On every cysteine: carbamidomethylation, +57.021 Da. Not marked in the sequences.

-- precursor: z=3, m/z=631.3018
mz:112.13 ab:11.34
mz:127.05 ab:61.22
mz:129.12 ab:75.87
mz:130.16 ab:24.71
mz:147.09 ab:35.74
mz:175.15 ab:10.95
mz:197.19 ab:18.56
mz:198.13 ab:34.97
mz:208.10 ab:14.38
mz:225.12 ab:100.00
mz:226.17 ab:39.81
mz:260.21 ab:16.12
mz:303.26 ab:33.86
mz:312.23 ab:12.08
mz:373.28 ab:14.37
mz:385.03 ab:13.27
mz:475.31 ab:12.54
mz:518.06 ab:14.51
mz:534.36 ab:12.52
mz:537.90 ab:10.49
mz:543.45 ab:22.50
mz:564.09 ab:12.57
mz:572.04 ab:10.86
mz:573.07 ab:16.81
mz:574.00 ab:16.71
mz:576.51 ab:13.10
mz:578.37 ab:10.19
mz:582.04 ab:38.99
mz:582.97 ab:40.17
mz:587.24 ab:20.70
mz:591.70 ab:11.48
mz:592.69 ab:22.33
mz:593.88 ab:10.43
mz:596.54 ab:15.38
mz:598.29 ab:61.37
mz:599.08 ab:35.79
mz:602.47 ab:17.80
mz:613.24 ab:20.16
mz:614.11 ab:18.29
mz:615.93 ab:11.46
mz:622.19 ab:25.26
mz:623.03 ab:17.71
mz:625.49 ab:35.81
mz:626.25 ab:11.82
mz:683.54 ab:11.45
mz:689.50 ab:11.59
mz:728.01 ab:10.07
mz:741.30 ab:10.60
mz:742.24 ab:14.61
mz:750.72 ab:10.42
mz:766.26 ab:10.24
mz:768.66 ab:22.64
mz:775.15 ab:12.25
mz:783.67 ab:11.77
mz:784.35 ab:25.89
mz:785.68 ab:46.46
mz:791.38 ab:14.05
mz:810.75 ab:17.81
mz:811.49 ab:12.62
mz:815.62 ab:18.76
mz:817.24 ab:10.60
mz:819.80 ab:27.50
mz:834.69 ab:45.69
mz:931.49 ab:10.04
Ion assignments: y1-H2O (129.12); y1 (147.09); a2 (197.19); b2 (225.12); y2 (260.21); b3 (312.23); y7^2 (385.03); y5 (543.45); b16^3 (582.97); y10^2 (596.54); parent-H3PO4^3 (598.29); b11-H2O^2 or y16^3 (602.47); parent-H2O^3 (625.49); y12^2 (683.54); y7 (768.66); y15-H3PO4^2 (785.68); b15^2 (817.24); y15^2 (834.69)
Proposed peptide: SHSSQSSQQS[Phospho]PKPSVIK
Match probability: 0.90
Other candidates: n/a
Modified residues: phosphorylation on S10; Theoretical neutral mass: 1890.8837 Da; Precursor error: -0.1 ppm; Share of listed intensity explained: 42%; Order not fixed by the main ion series: S1-H2, S4-Q5, Q8-S10, P11-K12, P13-V15

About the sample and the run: Species sampled: Homo sapiens. The sample: material: fresh frozen brain tissue; clinical group: normal brain. The instrument in this experiment was Orbitrap Fusion Lumos. Fragments were measured at unit resolution, so match them within 0.5 m/z.